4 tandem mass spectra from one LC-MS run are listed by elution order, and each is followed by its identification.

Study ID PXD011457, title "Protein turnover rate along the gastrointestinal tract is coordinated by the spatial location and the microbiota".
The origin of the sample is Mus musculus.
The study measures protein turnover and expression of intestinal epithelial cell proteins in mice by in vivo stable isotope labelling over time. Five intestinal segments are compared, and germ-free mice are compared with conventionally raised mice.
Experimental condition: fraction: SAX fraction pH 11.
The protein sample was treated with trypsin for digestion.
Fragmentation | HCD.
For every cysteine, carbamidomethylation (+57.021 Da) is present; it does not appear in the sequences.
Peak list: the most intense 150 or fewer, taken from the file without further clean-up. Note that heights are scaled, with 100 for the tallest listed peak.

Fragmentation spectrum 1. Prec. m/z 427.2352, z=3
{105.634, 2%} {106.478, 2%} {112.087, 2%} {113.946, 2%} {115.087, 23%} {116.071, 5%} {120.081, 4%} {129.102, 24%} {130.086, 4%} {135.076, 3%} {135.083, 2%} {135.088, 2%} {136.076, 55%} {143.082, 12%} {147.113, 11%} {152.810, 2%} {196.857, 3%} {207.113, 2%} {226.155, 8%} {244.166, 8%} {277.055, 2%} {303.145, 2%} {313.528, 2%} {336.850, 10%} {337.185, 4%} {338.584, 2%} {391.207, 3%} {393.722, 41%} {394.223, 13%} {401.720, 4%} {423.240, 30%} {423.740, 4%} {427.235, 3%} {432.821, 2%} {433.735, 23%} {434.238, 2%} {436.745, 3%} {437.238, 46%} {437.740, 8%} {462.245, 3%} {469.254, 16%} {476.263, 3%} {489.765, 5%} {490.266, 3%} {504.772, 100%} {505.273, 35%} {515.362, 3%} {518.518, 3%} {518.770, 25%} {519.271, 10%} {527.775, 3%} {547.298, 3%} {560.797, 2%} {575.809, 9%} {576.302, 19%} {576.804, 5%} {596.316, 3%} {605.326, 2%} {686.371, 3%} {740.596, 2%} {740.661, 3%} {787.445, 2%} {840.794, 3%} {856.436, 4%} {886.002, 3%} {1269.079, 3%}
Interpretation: AAYRAPRSYPK, 0.99
Mods: none; Elemental formula: C58H90N18O15; Calculated monoisotopic mass: 1278.6833 Da; Precursor error: +0.4 ppm; Protein: Claudin-7 (Cldn7, Q9Z261); Taxon: Mus musculus; Precursor neutral mass: 1278.684 Da
Peak labels:
112.087	immonium R-NH3
115.087	a2
129.102	y1-H2O
130.086	y1-NH3
136.076	immonium Y
143.082	b2
147.113	y1
226.155	y2-H2O
244.166	y2
391.207	int AYR
393.722	b7++
394.223	b7++ iso1
427.235	p+++
437.238	b8++
437.740	b8++ iso1
462.245	b4
518.770	b9++
519.271	b9++ iso1
560.797	y9-NH3++
596.316	y10-NH3++
856.436	b8-NH3

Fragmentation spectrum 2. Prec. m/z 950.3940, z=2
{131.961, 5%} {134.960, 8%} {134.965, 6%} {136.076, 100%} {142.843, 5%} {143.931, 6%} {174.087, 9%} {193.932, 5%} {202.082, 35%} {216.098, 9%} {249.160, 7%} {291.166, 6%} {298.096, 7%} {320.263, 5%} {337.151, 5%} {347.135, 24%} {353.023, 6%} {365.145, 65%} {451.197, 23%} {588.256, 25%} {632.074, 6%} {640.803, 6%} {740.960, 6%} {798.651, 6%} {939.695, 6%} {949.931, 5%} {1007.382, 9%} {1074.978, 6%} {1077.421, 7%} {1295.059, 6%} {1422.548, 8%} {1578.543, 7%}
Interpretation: NSYLSQEACMQHCSGK, 0.90
Mods: only the fixed ones; Elemental formula: C75H118N24O28S3; Calculated monoisotopic mass: 1898.7710 Da; Precursor error: +1.3 ppm; Protein: Kunitz-type protease inhibitor 2 (Spint2, Q9WU03); Taxon: Mus musculus; Precursor neutral mass: 1898.773 Da
Peak labels:
136.076	immonium Y
174.087	a2
202.082	b2
216.098	int SQ
291.166	y3
298.096	int HC
337.151	a3
347.135	b3-H2O
365.145	b3
451.197	y4
588.256	y5
1007.382	y8
1422.548	y12

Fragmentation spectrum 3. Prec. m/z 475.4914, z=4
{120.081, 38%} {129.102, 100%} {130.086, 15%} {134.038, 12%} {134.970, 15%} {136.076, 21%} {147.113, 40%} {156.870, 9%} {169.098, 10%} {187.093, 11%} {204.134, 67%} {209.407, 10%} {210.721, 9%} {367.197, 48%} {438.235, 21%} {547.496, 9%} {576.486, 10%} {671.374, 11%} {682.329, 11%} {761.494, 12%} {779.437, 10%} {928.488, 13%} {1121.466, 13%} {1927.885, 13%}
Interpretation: KLIERCGFQDDVAYGK, 0.90
Mods: only the fixed ones; Elemental formula: C83H131N23O26S; Calculated monoisotopic mass: 1897.9356 Da; Precursor error: +0.5 ppm; Protein: Unconventional myosin-Id (Myo1d, Q5SYD0); Taxon: Mus musculus; Precursor neutral mass: 1897.936 Da
Peak labels:
120.081	immonium F
129.102	y1-H2O
130.086	y1-NH3
136.076	immonium Y
147.113	y1
204.134	y2
367.197	y3
438.235	y4

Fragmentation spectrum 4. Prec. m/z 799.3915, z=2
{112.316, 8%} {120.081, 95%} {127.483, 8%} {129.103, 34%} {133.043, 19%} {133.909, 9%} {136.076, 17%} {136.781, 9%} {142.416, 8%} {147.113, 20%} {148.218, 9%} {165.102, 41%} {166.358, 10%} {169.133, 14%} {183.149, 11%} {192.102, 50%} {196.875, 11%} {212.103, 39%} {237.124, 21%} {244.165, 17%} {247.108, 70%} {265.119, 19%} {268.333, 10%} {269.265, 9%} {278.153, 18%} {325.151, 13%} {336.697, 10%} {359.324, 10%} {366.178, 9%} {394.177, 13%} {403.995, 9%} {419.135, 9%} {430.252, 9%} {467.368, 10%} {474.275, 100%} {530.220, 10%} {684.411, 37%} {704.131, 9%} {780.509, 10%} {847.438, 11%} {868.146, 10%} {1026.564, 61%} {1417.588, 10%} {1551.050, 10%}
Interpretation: YTFCPTGSPIPVMK, 0.90
Mods: only the fixed ones; Elemental formula: C73H112N16O20S2; Calculated monoisotopic mass: 1596.7680 Da; Precursor error: +0.3 ppm; Protein: Bis(monoacylglycero)phosphate synthase CLN5 (Cln5, Q3UMW8); Taxon: Mus musculus; Precursor neutral mass: 1596.768 Da
Peak labels:
120.081	immonium F
129.103	y1-H2O
133.043	immonium C(cam)
136.076	immonium Y
147.113	y1
237.124	a2
247.108	b2-H2O
265.119	b2
278.153	y2
394.177	b3-H2O
474.275	y4
684.411	y6
1026.564	y10